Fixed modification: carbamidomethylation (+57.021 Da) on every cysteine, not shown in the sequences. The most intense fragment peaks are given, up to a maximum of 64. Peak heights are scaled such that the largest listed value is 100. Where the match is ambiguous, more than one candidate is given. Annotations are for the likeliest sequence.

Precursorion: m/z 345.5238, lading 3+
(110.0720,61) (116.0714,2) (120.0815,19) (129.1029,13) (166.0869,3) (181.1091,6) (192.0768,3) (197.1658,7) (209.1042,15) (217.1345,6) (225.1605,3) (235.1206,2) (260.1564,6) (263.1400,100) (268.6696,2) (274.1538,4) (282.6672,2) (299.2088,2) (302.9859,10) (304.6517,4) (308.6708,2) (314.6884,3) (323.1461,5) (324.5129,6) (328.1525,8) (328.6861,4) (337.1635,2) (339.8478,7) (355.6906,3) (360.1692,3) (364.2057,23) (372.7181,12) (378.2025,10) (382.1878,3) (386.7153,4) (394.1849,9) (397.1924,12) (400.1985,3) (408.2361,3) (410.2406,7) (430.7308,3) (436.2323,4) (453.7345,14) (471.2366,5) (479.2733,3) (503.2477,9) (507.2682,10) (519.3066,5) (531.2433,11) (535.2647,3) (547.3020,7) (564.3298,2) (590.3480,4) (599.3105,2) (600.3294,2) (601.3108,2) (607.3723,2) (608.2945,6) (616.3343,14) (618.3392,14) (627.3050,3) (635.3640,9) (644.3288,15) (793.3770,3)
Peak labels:
| m/z | ion |
|---|---|
| 263.1400 | y(2) |
| 110.0720 | immonium H |
| 120.0815 | immonium F |
| 209.1042 | internal-HA |
| 618.3392 | b(6)-NH3 |
| 453.7345 | y(8)++ |
| 397.1924 | y(7)++ |
| 378.2025 | b(7)-NH3++ |
| 394.1849 | internal-GQHA |
| 635.3640 | b(6) |
| 547.3020 | b(5)-NH3 |
| 339.8478 | p-NH3+++ |
| 410.2406 | b(4)-NH3 |
| 181.1091 | internal-HA-CO |
| 608.2945 | y(5) |
| 471.2366 | y(4) |
| 323.1461 | internal-GQH |
| 274.1538 | b(5)-NH3++ |
| 304.6517 | y(5)++ |
| 436.2323 | internal-LGQH |
| 386.7153 | b(7)++ |
| 360.1692 | y(6)-NH3++ |
| 166.0869 | y(1) |
| 400.1985 | y(3) |
| 225.1605 | b(2)-NH3 |
| 793.3770 | y(7) |
| 382.1878 | y(3)-H2O |
| 607.3723 | a(6) |
| 564.3298 | b(5) |
| 299.2088 | b(3) |
| 337.1635 | internal-QHA |
| 235.1206 | internal-HP |
| 282.6672 | b(5)++ |
Suggested sequence: KLGQHAHPF
Match confidence: confident
Molecular formula: C48H71N15O11
Precursor mass error: +3.7 ppm

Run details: The sample derives from Homo sapiens. Spectra were acquired by HCD fragmentation.